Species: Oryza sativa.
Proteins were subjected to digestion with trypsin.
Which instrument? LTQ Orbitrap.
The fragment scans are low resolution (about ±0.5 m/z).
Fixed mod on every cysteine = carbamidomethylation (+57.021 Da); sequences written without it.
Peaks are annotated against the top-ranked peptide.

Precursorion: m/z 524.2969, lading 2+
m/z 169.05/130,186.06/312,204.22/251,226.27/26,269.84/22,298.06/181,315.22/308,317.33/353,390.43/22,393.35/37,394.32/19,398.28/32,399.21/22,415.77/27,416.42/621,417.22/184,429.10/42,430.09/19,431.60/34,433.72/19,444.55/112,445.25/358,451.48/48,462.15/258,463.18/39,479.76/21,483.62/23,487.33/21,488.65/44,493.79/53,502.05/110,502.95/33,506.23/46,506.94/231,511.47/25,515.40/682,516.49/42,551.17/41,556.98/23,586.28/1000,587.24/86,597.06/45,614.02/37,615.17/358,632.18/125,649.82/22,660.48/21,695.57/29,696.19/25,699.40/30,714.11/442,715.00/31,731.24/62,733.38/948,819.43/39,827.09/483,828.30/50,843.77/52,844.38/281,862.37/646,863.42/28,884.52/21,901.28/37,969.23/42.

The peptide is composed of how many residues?
10 amino acid residues.

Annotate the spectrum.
{"204.22": "y2", "317.33": "y3", "416.42": "y4", "586.28": "y6", "733.38": "y7", "862.37": "y8", "186.06": "b2", "315.22": "b3", "462.15": "b4", "632.18": "b6", "731.24": "b7", "844.38": "b8", "901.28": "b9", "398.28": "y4-H2O", "169.05": "b2-NH3", "298.06": "b3-NH3", "445.25": "b4-NH3", "502.05": "b5-NH3", "884.52": "b9-NH3", "515.40": "p-H2O^2", "463.18": "b4 iso1", "502.95": "b5-NH3 iso1", "587.24": "y6 iso1", "863.42": "y8 iso1"}

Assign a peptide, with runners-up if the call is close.
ANEFGIVLGK
Certainty: confident, 99%
Competing matches: -